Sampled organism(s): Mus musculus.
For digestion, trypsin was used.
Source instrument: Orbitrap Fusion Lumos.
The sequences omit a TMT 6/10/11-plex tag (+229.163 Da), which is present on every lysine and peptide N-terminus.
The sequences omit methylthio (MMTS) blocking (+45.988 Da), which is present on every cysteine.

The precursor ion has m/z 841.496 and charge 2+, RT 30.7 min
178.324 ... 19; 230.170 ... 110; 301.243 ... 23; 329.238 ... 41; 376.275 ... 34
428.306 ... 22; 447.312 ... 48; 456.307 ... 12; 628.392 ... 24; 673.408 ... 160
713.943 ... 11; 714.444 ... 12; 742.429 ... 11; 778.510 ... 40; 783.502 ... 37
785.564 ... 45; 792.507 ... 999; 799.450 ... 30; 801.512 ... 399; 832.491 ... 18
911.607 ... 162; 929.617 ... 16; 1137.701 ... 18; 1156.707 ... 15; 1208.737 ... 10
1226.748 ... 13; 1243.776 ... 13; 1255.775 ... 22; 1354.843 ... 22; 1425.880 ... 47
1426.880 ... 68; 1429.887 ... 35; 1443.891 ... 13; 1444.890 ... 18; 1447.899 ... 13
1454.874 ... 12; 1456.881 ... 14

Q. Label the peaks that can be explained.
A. 376.275 (y1 +K), 447.312 (y2 +A), 673.408 (y4 +PE), 329.238 (b1 +V), 428.306 (b2 +V), 785.564 (b3 +K), 742.429 (y5-H3PO4), 799.450 (y6-H3PO4), 1156.707 (y7-H3PO4), 1255.775 (y8-H3PO4), 628.392 (y8-H3PO4^2), 911.607 (b5-H3PO4), 456.307 (b5-H3PO4^2), 1137.701 (b7-H3PO4), 1208.737 (b8-H3PO4), 301.243 (a1), 792.507 (parent-H3PO4^2), 832.491 (parent-H2O^2), 230.170 (intact tag)

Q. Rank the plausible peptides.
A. {"VVKGS(ph)PEAK": "near certain"}

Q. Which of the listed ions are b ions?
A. b1, b2 and b3.